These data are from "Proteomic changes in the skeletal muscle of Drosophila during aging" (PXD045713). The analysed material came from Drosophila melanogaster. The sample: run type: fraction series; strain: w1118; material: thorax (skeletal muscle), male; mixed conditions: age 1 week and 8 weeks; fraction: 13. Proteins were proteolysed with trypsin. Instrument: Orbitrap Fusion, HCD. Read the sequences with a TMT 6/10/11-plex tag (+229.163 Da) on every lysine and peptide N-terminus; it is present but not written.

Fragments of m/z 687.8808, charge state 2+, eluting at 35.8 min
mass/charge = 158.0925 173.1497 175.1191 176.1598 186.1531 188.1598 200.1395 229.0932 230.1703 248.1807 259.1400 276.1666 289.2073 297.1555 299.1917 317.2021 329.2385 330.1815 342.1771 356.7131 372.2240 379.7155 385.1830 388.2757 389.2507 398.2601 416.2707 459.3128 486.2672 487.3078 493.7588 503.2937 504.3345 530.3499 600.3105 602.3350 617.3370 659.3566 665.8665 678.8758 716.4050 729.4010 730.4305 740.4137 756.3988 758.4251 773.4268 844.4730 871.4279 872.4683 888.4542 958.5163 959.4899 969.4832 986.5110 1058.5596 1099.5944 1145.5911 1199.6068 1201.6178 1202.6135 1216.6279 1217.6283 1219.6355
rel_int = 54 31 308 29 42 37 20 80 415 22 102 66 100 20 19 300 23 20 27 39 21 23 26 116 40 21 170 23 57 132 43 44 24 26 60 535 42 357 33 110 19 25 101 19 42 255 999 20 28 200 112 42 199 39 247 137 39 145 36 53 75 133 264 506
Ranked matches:
- SVADGVNNITR (confidence 0.99)
Modifications: only the fixed ones
Chemical formula: C54[13C]4H100N17[15N]O20
Monoisotopic mass: 1373.7466 Da
Intensity explained: 77%
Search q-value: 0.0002
Organism: Drosophila melanogaster
Measured neutral mass: 1373.747 Da
Residues the ladder does not order: none
Fragment assignments: y1 (175.12), y2 (276.17), y3 (389.25), y4 (503.29), y5 (617.34), y6 (716.41), y7 (773.43), y8 (888.45), y9 (959.49), y10 (1058.56), b1 (317.20), b2 (416.27), b3 (487.31), b4 (602.34), b5 (659.36), b6 (758.43), b7 (872.47), b8 (986.51), b9 (1099.59), y1-NH3 (158.09), y2-NH3 (259.14), y3-NH3 (372.22), y4-NH3 (486.27), y5-NH3 (600.31), y7-NH3 (756.40), y8-NH3 (871.43), b2-H2O (398.26), b6-H2O (740.41), b8-NH3 (969.48), a1 (289.21), a2 (388.28), a3 (459.31), a6 (730.43), a7 (844.47), a8 (958.52), precursor-H2O 2+ (678.88), int. NN (229.09), int. NNI (342.18), int. GVNN (385.18), intact tag (230.17)